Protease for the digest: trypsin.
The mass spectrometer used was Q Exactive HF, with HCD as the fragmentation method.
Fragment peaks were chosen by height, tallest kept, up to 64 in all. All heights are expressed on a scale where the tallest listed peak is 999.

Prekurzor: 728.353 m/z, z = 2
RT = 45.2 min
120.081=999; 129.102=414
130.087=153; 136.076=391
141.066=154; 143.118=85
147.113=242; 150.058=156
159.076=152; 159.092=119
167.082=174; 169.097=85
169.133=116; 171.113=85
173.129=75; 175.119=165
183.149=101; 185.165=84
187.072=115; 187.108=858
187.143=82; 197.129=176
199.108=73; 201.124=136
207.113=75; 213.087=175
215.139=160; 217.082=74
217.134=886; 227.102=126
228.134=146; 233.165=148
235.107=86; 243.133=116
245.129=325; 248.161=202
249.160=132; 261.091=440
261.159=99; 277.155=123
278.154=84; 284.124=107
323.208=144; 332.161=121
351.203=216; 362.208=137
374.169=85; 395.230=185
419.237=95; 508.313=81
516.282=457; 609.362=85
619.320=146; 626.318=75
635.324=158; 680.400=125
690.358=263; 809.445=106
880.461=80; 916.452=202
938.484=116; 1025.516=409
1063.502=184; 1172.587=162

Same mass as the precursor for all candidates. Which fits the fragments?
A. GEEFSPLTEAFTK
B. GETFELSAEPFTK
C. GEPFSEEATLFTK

Option C: GEPFSEEATLFTK.

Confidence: confident, 99%
Interpreted peaks: 120.08 -> Imm-F, 129.10 -> y_1-18, 130.09 -> y_1-17, 147.11 -> y_1, 159.08 -> a_2, 187.07 -> b_2, 248.16 -> y_2, 284.12 -> b_3, 332.16 -> internal-PFS, 362.21 -> internal-TLF, 374.17 -> internal-EPF, 395.23 -> y_3, 508.31 -> y_4, 609.36 -> y_5, 626.32 -> y_11-18^2, 635.32 -> y_11^2, 680.40 -> y_6, 809.45 -> y_7, 938.48 -> y_8, 1025.52 -> y_9, 1172.59 -> y_10